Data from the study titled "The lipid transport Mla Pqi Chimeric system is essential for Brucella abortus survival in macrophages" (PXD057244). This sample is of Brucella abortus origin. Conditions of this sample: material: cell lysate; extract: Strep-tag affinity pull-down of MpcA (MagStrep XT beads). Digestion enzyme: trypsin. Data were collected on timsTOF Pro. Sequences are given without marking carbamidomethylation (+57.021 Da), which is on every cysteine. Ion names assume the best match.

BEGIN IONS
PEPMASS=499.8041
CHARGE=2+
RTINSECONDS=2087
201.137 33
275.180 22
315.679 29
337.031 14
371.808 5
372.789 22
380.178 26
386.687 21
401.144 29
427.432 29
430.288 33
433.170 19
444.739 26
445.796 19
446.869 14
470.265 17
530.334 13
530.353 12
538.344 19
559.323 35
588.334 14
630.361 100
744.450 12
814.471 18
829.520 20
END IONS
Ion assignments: y6 = 630.361; y5 = 559.323; y6 2+ = 315.679; y8 = 814.471
Candidates, best first:
1. ALALAEAALR (90%)
Modified residues: none; Theoretical neutral mass: 997.5920 Da; Precursor error: +1.6 ppm; Intensity explained: 30%; Cleavages seen: 3 of 9; Protein: IdhA, myo-inositol 2-dehydrogenase (idhA, Q578J6); Protein's organism: Brucella abortus; Neutral mass: 997.594 Da; Residues the ladder does not order: A1-L2, A3-L4, E6-R10